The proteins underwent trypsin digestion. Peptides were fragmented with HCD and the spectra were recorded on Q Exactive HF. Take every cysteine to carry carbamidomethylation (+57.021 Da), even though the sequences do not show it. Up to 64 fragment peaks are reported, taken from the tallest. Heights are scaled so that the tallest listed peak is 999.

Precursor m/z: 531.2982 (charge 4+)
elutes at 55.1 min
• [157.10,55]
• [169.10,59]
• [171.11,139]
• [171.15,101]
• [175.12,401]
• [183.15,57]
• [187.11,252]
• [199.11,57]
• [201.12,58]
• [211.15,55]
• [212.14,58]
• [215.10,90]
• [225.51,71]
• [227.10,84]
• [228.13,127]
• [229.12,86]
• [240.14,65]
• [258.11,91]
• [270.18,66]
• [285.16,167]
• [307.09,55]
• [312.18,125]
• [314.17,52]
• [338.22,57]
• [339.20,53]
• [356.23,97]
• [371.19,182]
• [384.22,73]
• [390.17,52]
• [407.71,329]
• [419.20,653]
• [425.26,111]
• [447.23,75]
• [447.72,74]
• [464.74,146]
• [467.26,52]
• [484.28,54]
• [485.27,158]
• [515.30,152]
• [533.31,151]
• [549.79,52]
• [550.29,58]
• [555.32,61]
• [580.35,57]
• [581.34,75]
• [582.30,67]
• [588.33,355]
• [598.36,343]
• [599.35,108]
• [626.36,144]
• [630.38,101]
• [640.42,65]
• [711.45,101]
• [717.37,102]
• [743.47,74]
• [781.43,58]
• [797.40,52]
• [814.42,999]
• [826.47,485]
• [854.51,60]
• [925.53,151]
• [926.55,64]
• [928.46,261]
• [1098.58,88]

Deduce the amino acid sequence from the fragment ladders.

The precursor ion at m/z 531.2982 carries charge 4+, so its neutral mass is 2121.164 Da.

y series read C-terminus first; origin at water plus a proton (19.018):
y1 175.12: +156.10 = R
y2 312.18: +137.06 = H
y3 425.26: +113.08 = L/I
y4 588.33: +163.07 = Y
y5 717.37: +129.04 = E
y6 814.42: +97.05 = P
y7 928.46: +114.04 = N
y9 1098.58: +170.12 = a gap consistent with A + V, or G + L/I
From: last y ion; to: whole peptide (MH+); difference: 1023.59 = a stretch of undetermined residues

b ladder (N-terminus first), start = proton (1.007):
b? 356.23: +355.22 = a stretch of undetermined residues
b? 485.27: +129.04 = E
b? 598.36: +113.09 = L/I
b? 711.45: +113.09 = L/I
b? 826.47: +115.02 = D
b? 925.53: +99.06 = V

Between the cleavages of b 925.53 and y 1098.58, by the precursor mass: 99.07 = V

From these steps alone: <355.22>ELLDVV<170.12>NPEYLHR. I and L are not distinguished.

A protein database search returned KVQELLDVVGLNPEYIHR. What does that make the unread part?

355.22 Da is KVQ, whose residues add up to 355.222.
170.12 Da is GL, whose residues add up to 170.106.
Total: 2121.158 Da calculated, 2121.164 Da from the precursor.

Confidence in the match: 99%
Peak identities: y_1+ at 175.12, y_2+ at 312.18, y_3+ at 425.26, y_4+ at 588.33, y_5+ at 717.37, y_6+ at 814.42, y_6++ at 407.71, y_7+ at 928.46, y_7++ at 464.74, y_9+ at 1098.58, y_9++ at 549.79, b_3+ at 356.23, b_4+ at 485.27, b_5+ at 598.36, b_6+ at 711.45, b_7+ at 826.47, b_8+ at 925.53, y_6-NH3+ at 797.40, b_2-NH3+ at 211.15, b_3-H2O+ at 338.22, b_3-NH3+ at 339.20, b_4-H2O+ at 467.26, b_5-H2O+ at 580.35, b_5-NH3+ at 581.34, VG internal at 157.10, GL internal at 171.11, DV-CO internal at 187.11, PE-CO internal at 199.11, LD-CO internal at 201.12, DV internal at 215.10, PE internal at 227.10, VQ internal at 228.13, LD internal at 229.12, QE internal at 258.11, VGL internal at 270.18, GLN internal at 285.16, DVV internal at 314.17, QEL internal at 371.19, VGLN internal at 384.22, PEY internal at 390.17, QELL internal at 484.28, y_9++ isotope at 550.29